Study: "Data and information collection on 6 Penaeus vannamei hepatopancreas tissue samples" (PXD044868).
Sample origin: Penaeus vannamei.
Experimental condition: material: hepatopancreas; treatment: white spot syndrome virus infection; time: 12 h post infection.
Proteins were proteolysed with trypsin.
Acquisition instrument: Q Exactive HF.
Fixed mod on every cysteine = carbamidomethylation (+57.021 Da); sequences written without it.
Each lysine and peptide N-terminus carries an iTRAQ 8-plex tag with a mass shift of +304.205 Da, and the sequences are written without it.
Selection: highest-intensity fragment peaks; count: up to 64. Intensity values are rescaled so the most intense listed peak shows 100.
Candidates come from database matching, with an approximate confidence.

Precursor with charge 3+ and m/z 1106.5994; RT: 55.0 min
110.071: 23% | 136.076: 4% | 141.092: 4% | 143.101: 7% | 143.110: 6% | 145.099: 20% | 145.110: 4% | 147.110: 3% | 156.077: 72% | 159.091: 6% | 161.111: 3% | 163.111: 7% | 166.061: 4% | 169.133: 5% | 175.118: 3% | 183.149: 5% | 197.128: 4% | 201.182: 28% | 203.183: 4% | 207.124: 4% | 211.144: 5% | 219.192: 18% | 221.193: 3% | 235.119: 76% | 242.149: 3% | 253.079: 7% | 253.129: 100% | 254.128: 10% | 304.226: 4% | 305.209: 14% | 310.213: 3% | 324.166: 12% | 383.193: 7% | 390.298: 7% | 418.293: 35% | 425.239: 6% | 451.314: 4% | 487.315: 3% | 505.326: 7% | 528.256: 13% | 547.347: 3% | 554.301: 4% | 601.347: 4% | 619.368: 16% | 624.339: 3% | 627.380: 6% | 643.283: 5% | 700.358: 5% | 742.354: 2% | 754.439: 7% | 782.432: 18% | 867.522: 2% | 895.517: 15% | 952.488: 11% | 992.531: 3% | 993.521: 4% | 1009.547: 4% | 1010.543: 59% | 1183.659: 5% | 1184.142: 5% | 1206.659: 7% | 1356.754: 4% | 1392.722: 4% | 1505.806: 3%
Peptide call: LSNYLDPVGELQWNKPIVDGFAPH 99%
Formula: C140[13C]14H233N37[15N]2O42; Backbone bonds with an ion: 16 of 23; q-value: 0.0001; Termini: one end was not made by the enzyme; Stretches of unproven order: P7-V8, G9-E10, Q12-K15, P16-I17, G20-F21
Explained peaks: imm H at 110.071 | imm Y at 136.076 | y1 at 156.077 | imm W at 159.091 | int. PV-CO at 169.133 | int. PI-CO at 183.149 | int. PV at 197.128 | int. PI at 211.144 | y2-H2O at 235.119 | int. LQ at 242.149 | y2 at 253.129 | cleaved tag at 305.209 | int. PIV at 310.213 | y3 at 324.166 | int. PVGE at 383.193 | a1 at 390.298 | b1 at 418.293 | int. LDPV at 425.239 | b2-H2O at 487.315 | b2 at 505.326 | y5 at 528.256 | int. NK at 547.347 | b3 at 619.368 | y6 at 643.283 | y7 at 742.354 | a4 at 754.439 | b4 at 782.432 | a5 at 867.522 | b5 at 895.517 | y9 at 952.488 | b6-H2O at 992.531 | b6-NH3 at 993.521 | b6 at 1010.543 | b15(2+) at 1183.659 | b8 at 1206.659 | b10 at 1392.722 | b11 at 1505.806